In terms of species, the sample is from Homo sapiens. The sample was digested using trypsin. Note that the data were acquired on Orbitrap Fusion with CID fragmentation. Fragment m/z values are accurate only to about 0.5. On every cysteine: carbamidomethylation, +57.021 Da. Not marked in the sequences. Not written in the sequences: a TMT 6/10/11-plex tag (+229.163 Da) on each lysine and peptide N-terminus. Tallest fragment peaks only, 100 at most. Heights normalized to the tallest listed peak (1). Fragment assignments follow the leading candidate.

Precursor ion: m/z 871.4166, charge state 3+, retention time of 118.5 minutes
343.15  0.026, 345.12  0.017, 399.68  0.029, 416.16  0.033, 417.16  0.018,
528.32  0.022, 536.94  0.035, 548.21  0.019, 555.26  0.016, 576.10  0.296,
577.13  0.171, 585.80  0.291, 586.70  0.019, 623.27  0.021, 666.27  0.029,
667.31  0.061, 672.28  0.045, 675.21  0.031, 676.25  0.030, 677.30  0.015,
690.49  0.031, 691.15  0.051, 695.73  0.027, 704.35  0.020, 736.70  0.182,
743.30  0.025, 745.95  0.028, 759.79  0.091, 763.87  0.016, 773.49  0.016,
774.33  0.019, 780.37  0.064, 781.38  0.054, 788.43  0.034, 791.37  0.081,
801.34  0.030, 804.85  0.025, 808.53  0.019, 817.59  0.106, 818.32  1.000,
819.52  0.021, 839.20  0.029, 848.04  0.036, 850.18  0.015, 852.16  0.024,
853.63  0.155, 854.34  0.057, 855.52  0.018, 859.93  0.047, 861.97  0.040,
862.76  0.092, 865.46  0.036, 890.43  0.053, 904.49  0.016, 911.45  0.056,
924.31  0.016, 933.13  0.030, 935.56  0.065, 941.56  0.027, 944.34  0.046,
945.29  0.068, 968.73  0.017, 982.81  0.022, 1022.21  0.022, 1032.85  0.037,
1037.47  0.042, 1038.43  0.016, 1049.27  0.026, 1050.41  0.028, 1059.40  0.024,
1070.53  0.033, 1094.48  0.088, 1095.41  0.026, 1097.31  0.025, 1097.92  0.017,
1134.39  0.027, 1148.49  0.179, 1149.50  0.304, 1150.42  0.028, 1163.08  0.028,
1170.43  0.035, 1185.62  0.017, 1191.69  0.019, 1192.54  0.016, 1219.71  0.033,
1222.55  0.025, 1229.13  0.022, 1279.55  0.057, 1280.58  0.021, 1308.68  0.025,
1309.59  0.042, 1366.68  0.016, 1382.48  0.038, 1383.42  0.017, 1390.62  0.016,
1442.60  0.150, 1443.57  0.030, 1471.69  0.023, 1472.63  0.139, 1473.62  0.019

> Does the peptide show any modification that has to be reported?
None to report.

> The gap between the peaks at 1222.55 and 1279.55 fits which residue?
Measured gap 57.00 versus residue mass 57.02: a match to glycine (G).

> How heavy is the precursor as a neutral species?
2611.228 Da, i.e. (m/z − 1.00728) × 3.

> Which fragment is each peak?
399.68 -> b5++, 585.80 -> b8++, 667.31 -> b9++, 759.79 -> b11++, 780.37 -> b5-H2O, 788.43 -> b12++, 791.37 -> y6, 853.63 -> b13-NH3++, 861.97 -> b13++, 890.43 -> y7, 911.45 -> b14++, 1094.48 -> y9, 1095.41 -> y9 iso1, 1163.08 -> b18++, 1219.71 -> b19++, 1222.55 -> y10, 1279.55 -> y11, 1280.58 -> y11 iso1, 1390.62 -> b10, 1442.60 -> y12, 1443.57 -> y12 iso1

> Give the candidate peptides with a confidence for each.
  DRAPEAWDYGQGFVNEEMIR, very high

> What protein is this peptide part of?
NADH-cytochrome b5 reductase 3 (CYB5R3, P00387), residues 240 to 259.

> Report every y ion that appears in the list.
y6, y7, y9, y10, y11 and y12.